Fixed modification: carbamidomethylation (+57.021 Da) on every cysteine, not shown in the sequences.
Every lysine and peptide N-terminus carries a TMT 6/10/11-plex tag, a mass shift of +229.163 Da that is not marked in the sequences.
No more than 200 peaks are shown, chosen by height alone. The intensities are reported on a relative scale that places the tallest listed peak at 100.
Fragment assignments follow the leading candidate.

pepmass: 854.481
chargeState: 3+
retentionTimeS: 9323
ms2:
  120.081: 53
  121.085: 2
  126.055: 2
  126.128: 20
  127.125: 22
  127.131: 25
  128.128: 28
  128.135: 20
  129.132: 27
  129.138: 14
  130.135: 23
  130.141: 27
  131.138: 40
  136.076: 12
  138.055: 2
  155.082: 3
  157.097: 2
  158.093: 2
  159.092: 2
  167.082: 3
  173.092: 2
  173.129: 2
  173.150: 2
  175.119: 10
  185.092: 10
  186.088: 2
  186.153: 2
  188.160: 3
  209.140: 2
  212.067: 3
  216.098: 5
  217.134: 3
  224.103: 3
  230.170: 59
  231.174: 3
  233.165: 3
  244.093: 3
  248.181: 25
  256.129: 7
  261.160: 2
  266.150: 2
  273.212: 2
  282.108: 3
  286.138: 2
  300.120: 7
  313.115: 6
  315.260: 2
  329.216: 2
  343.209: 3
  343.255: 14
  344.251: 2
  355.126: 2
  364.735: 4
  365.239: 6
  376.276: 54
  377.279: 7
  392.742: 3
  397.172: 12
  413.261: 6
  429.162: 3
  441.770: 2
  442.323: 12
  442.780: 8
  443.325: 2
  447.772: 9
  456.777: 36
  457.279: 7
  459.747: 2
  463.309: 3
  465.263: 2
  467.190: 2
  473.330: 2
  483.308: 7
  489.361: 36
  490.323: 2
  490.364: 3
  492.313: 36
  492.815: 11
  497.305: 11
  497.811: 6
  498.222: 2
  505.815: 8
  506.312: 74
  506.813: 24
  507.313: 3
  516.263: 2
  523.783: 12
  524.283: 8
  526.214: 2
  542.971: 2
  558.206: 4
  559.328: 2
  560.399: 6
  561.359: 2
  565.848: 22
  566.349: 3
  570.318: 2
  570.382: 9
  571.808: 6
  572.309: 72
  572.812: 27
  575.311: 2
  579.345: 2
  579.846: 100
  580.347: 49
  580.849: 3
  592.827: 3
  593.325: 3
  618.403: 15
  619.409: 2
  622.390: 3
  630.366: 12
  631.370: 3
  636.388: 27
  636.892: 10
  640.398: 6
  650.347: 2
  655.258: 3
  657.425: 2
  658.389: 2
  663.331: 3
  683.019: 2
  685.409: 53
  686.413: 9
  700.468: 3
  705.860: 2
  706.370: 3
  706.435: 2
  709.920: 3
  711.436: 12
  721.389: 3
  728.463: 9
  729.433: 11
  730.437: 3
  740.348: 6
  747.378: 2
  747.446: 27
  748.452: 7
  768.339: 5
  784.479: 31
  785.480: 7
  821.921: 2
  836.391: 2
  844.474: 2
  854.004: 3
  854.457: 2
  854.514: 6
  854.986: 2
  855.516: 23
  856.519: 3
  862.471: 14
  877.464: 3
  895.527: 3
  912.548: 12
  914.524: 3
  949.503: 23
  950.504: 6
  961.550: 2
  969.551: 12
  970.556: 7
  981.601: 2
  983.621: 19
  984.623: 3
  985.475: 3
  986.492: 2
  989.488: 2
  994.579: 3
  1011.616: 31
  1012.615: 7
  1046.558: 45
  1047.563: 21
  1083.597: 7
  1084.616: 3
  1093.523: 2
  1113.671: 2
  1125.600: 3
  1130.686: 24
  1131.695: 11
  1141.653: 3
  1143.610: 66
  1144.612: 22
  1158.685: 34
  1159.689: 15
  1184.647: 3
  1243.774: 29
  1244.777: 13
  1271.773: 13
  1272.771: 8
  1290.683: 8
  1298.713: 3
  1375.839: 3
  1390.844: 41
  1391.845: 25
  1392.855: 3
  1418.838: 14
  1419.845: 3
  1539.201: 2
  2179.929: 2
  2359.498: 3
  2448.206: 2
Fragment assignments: 120.081 imm. F | 121.085 imm. F iso1 | 126.128 reporter | 127.125 reporter | 127.131 reporter | 128.128 reporter | 128.135 reporter | 129.132 reporter | 129.138 reporter | 130.135 reporter | 130.141 reporter | 131.138 reporter | 157.097 internal PS-CO | 167.082 internal PS-H2O | 185.092 internal PS | 230.170 cleaved tag | 231.174 cleaved tag iso1 | 233.165 internal FI-CO | 256.129 internal APS | 261.160 internal FI | 282.108 internal PSD-H2O | 300.120 internal PSD | 329.216 b4++ | 364.735 b5++ | 376.276 y1 | 377.279 y1 iso1 | 397.172 internal PPSD | 413.261 b6++ | 429.162 internal PSDE | 447.772 b7-H2O++ | 456.777 b7++ | 457.279 b7++ iso1 | 489.361 y2 | 490.364 y2 iso1 | 497.305 b8-H2O++ | 497.811 b8-H2O++ iso1 | 506.312 b8++ | 506.813 b8++ iso1 | 507.313 b8++ iso2 | 523.783 y7++ | 524.283 y7++ iso1 | 526.214 internal PPSDE | 558.206 internal PSDEQ[+0.9840] | 572.309 y8++ | 572.812 y8++ iso1 | 579.846 b9++ | 580.347 b9++ iso1 | 580.849 b9++ iso2 | 618.403 y3 | 619.409 y3 iso1 | 636.388 b10++ | 636.892 b10++ iso1 | 640.398 b4-NH3 | 655.258 internal PPSDEQ[+0.9840] | 657.425 b4 | 700.468 a5 | 709.920 b11++ | 711.436 b5-NH3 | 728.463 b5 | 729.433 y4-H2O | 730.437 y4-H2O iso1 | 747.446 y4 | 748.452 y4 iso1 | 862.471 y5 | 895.527 b7-NH3 | 912.548 b7 | 949.503 y6 | 950.504 y6 iso1 | 983.621 a8 | 984.623 a8 iso1 | 1011.616 b8 | 1012.615 b8 iso1 | 1046.558 y7 | 1047.563 y7 iso1 | 1125.600 y8-H2O | 1130.686 a9 | 1131.695 a9 iso1 | 1141.653 b9-NH3 | 1143.610 y8 | 1144.612 y8 iso1 | 1158.685 b9 | 1159.689 b9 iso1 | 1243.774 a10 | 1244.777 a10 iso1 | 1271.773 b10 | 1272.771 b10 iso1 | 1290.683 y9 | 1390.844 a11 | 1391.845 a11 iso1 | 1392.855 a11 iso2 | 1418.838 b11 | 1419.845 b11 iso1
Plausible peptides: {"RTVAAPSVFIFPPSDEQ[+0.9840]LK": "99%"}
PTMs: deamidation on Q17 | Formula: C113[13C]8H191N25[15N]2O33 | Calculated mass: 2560.4307 Da | Bonds covered: 15 of 18 | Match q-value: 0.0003 | Protein: Immunoglobulin kappa constant (IGKC, P01834) | Taxon: Homo sapiens | Measured neutral mass: 2560.421 Da

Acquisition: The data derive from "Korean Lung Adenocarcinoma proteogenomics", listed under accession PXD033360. The analysed material came from Homo sapiens. Recorded for this sample: material: lung tissue; clinical group: never-smoker lung adenocarcinoma without EGFR or ALK alteration; extract: tryptic peptides, high-pH reversed-phase fraction, global proteome; fraction: 6. Enzyme: trypsin. MS2 spectra: HCD, acquired on Q Exactive.